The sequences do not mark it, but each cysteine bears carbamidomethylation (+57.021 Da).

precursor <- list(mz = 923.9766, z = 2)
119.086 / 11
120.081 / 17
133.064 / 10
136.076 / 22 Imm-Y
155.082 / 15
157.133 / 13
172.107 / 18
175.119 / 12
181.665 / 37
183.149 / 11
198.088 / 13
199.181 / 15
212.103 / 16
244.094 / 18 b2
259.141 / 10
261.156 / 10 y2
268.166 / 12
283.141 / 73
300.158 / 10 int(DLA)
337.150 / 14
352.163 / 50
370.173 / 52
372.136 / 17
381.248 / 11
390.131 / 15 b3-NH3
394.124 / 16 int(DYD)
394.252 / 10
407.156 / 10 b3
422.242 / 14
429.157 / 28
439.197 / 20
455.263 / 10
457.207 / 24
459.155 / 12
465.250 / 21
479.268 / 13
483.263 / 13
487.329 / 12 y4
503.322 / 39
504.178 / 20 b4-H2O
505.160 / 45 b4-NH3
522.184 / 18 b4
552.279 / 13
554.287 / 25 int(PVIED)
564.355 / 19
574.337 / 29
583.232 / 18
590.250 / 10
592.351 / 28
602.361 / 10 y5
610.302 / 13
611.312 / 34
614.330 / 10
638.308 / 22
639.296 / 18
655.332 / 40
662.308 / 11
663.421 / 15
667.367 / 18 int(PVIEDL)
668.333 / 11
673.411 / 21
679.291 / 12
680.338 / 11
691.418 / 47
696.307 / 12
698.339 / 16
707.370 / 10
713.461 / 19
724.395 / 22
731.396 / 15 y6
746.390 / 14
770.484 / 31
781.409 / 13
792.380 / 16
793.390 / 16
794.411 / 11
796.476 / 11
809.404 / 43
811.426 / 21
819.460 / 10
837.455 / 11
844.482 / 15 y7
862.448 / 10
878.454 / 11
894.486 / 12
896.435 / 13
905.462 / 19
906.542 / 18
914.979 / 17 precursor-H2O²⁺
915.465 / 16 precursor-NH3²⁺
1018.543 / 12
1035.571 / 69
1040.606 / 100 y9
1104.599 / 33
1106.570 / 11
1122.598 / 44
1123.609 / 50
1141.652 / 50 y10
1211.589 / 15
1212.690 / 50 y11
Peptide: QDYDLATPVIEDLLNK, 0.99
Modifications: none; Monoisotopic mass: 1845.9360 Da; Matched intensity: 24%; Backbone bonds with an ion: 11 of 15; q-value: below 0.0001; Protein: Possible lipoprotein LprO (lprO, O07423); Species: Mycobacterium tuberculosis; Measured neutral mass: 1845.939 Da

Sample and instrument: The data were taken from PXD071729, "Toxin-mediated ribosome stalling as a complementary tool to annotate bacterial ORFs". Taxon: Mycobacterium tuberculosis H37Rv. For digestion, trypsin was used. Instrument: Orbitrap Eclipse.